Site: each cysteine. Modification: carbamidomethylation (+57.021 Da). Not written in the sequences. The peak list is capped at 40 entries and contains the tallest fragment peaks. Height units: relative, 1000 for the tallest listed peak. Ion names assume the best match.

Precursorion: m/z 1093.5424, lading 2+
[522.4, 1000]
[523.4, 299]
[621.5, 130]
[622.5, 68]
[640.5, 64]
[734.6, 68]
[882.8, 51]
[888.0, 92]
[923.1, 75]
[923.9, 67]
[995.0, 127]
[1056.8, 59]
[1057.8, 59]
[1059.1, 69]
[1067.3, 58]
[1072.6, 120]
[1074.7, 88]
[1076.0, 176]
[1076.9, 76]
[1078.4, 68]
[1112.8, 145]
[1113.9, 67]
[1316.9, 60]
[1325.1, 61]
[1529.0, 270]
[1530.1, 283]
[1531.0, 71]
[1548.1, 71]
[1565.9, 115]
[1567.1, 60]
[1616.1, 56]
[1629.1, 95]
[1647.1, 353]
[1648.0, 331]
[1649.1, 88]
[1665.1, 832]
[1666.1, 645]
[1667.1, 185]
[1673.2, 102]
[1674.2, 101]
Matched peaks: 522.4: y4, 621.5: y5 +V, 734.6: y6 +L, 1112.8: y10, 1316.9: y12 +GF, 1529.0: y14 +PD, 1616.1: y15 +S, 1673.2: y16 +G, 923.1: y18²⁺ +AT, 1074.7: b11, 1565.9: b16, 1665.1: b17 +V, 640.5: b7-H2O, 1056.8: b11-H2O, 1057.8: b11-NH3, 1548.1: b16-H2O, 1647.1: b17-H2O, 523.4: y4 13C, 622.5: y5 13C, 1113.9: y10 13C, 1530.1: y14 13C, 1648.0: b17-H2O 13C, 1666.1: b17 13C, 1674.2: y16 13C
Leading candidate: ELVATGSPDGFSGSFLVPSYR (90%)
Mods: none; Elemental formula: C99H148N24O32; Monoisotopic mass: 2185.0691 Da; Bond coverage: 9 of 20; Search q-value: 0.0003; Observed mass: 2185.070 Da

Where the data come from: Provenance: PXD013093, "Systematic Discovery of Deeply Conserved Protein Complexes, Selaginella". Species of origin: Selaginella moellendorffii. Experimental condition: run type: fraction series; material: green tissue; extract: native protein extract, size exclusion chromatography; fraction: SEC fraction 30. The protein sample was treated with trypsin for digestion. The instrument was Orbitrap Fusion Lumos. Fragment masses are of low resolution, good to about 0.5 m/z.